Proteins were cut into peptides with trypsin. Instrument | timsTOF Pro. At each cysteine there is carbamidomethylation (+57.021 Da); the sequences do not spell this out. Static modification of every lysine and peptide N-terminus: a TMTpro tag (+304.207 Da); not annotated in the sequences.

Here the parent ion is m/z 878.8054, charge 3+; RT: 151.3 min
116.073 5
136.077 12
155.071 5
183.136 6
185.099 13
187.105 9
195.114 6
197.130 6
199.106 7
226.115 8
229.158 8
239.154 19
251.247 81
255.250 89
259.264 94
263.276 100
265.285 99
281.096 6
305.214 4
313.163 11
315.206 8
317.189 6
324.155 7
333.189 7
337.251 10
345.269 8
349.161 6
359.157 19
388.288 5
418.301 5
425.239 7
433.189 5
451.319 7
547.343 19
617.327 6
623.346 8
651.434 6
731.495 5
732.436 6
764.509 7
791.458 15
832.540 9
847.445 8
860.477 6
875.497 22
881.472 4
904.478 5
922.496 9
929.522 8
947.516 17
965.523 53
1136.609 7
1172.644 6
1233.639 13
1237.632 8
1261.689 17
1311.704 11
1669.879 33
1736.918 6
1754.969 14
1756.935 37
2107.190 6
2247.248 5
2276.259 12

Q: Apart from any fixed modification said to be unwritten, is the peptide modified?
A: No reportable modification.

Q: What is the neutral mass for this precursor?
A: Evaluating 3 × (m/z − 1.00728) gives 2633.394 Da.

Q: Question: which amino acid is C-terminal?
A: D (aspartate).

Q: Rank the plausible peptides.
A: IEPFSSPPELPDVMKPQD
Match probability: 99%

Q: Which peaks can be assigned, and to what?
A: b6 (965.52), y13 (1756.94), y12 (1669.88), int. PDVMK (875.50), y3 (359.16), b2 (547.34), b6-H2O (947.52), b4 (791.46), y8 (1233.64), b15 (2276.26), y5 (922.50), int. PPE (324.16), y7 (1136.61), int. LPDV (425.24), y8 2+ (617.33), b5-H2O (860.48), b1 (418.30), y5-H2O (904.48), intact tag (305.21)

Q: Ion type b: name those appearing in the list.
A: b1, b2, b4, b6 and b15.